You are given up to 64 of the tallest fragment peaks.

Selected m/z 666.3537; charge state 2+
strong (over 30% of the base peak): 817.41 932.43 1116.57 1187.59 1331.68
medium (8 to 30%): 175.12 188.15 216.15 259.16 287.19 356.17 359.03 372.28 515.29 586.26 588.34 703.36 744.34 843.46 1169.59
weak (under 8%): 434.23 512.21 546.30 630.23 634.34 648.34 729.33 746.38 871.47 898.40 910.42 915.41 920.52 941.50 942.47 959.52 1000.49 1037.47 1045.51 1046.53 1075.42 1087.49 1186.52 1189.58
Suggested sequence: [+144.1021]-AAIDNDVVNTR
Estimated probability: 0.99
Mods: an iTRAQ 4-plex tag on the N-terminus
Mass error: -2.6 ppm
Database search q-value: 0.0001
Order taken from the database: V7-T10
Peak identities:
m/z 175.12: y1
m/z 588.34: y5
m/z 703.36: y6
m/z 817.41: y7
m/z 932.43: y8
m/z 1045.51: y9
m/z 1116.57: y10
m/z 216.15: b1
m/z 287.19: b2
m/z 515.29: b4
m/z 915.41: y8-NH3
m/z 188.15: a1
m/z 372.28: a3

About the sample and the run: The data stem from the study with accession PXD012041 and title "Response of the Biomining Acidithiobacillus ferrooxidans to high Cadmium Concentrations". This one is from Acidithiobacillus ferrooxidans ATCC 53993. Recorded for this sample: strain: ATCC 53993; material: cells; itraq mix: control (114), adapted to 100 mM CdSO4 (115), 60 min shock in 75 mM CdSO4 (116). Cleavage enzyme: trypsin. The experiment used TripleTOF 5600 as its mass spectrometer.